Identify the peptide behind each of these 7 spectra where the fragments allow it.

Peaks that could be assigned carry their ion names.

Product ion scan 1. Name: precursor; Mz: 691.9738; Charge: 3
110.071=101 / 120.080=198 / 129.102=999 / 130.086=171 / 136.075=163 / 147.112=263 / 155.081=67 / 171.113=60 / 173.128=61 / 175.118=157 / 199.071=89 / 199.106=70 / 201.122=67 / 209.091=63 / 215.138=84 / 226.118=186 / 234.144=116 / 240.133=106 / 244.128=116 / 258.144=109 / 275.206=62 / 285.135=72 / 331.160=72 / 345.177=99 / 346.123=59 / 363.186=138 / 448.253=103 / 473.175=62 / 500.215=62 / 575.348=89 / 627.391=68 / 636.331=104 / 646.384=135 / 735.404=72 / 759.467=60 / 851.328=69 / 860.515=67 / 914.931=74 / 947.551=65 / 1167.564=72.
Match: no reliable match
Observed mass: 2072.900 Da

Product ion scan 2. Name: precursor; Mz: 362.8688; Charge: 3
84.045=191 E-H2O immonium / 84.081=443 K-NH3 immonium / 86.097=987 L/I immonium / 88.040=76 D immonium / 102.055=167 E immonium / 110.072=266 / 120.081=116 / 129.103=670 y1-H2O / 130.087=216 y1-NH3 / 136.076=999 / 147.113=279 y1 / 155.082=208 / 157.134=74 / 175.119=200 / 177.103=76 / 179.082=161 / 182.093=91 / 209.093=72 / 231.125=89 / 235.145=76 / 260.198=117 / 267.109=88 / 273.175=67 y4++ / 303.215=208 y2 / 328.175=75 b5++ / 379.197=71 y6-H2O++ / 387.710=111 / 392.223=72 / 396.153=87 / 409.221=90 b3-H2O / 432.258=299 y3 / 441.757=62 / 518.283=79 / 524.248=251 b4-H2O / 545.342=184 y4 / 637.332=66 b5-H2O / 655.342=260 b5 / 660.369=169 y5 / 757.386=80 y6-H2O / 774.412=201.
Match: [Acetyl]-RIDN[Deamidated]IERK, probability 98%
Modifications: acetylation on the N-terminus and deamidation on N4; Chemical formula: C45H79N15O16; Precursor mass error: +1.5 ppm; Observed mass: 1085.585 Da; Order taken from the database: R1-D3

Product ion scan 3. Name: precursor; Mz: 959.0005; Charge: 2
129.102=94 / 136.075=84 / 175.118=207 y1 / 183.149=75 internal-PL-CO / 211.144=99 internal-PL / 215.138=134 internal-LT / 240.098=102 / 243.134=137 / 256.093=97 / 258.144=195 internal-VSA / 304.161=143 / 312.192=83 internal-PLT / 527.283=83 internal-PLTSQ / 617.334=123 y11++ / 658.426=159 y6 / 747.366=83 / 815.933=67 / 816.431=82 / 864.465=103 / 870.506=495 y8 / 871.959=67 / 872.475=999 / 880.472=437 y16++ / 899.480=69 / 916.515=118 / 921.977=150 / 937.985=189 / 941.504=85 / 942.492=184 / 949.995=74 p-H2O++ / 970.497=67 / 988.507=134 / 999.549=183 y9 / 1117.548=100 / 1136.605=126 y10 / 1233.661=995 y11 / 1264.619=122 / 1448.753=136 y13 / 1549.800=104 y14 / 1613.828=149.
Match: [Acetyl]-DPLTSQPHEPDVSALIR, probability 90%
Modifications: acetylation on the N-terminus; Chemical formula: C83H133N23O29; Precursor mass error: +11.7 ppm; Observed mass: 1915.986 Da; Order taken from the database: P2-L3, S5-Q6, P10-D11, V12-I16

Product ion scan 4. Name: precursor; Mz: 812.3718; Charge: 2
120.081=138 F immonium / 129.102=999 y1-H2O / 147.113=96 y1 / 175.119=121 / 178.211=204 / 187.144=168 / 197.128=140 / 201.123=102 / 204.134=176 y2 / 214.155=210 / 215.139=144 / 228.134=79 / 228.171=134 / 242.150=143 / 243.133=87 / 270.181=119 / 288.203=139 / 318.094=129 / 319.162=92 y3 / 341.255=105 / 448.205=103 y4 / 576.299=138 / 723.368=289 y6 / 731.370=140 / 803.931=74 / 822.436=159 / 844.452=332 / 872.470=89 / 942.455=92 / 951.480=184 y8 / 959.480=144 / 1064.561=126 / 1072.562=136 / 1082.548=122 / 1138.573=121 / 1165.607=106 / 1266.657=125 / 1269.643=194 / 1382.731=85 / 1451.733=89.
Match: [Acetyl]-SHDQYN[Deamidated]IKFEN[Deamidated]GK, probability 90%
Modifications: acetylation on the N-terminus, deamidation on N6 and deamidation on N11; Chemical formula: C71H102N18O26; Precursor mass error: +4.8 ppm; Observed mass: 1622.729 Da; Order taken from the database: S1-Y5, N6-I7, K8-F9

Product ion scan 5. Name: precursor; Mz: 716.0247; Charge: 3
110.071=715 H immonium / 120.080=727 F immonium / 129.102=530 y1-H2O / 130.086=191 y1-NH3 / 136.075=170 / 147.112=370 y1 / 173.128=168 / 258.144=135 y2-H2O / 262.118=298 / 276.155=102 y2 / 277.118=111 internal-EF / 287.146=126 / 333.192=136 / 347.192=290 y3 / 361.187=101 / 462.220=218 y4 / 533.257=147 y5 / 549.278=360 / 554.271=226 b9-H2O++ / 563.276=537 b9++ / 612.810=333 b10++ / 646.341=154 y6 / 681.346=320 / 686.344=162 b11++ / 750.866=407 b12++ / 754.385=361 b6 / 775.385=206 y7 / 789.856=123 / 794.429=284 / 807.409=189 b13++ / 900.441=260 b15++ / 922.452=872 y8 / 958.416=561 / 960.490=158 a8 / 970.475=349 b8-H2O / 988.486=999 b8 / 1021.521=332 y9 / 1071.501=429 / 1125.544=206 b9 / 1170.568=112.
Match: [Acetyl]-SRPQ[Deamidated]LEFSHVFELADAEK, probability 90%
Modifications: acetylation on the N-terminus and deamidation on Q4; Chemical formula: C96H144N24O32; Precursor mass error: +6.7 ppm; Observed mass: 2145.052 Da; Order taken from the database: S1-E6, F7-S8

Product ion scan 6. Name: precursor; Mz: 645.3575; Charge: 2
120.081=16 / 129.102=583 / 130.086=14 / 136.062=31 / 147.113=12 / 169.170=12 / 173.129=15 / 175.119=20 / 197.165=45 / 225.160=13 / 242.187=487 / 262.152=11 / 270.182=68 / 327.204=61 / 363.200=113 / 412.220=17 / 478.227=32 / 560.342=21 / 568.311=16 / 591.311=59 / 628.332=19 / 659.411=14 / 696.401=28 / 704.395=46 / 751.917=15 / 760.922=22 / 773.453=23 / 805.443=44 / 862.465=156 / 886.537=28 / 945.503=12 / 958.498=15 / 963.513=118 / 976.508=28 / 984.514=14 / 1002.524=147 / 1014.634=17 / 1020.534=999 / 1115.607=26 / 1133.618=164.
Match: unidentified
Observed mass: 1288.700 Da

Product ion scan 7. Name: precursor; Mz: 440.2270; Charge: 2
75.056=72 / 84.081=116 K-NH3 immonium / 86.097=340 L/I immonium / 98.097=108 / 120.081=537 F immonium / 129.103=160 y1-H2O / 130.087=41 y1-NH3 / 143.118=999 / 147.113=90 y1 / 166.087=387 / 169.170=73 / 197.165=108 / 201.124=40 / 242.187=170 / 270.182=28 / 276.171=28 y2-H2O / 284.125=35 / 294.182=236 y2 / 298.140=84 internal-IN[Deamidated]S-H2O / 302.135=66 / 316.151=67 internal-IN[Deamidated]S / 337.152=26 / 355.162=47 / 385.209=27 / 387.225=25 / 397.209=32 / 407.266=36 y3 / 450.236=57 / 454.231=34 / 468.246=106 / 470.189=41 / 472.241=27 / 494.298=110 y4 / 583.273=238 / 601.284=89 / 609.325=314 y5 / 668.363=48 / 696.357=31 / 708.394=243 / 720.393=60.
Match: [Acetyl]-DIN[Deamidated]SLFK, probability 99%
Modifications: acetylation on the N-terminus and deamidation on N3; Chemical formula: C40H62N8O14; Precursor mass error: +1.0 ppm; Observed mass: 878.439 Da; Order taken from the database: D1-I2

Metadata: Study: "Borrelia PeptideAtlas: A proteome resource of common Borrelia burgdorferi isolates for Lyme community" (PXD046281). Derived from Borreliella burgdorferi. Cultured spirochetes; membrane proteins enriched by surface biotinylation, total proteome fractionated by high pH reversed-phase chromatography; tryptic digests analysed by LC-MS/MS (Q Exactive and other instruments).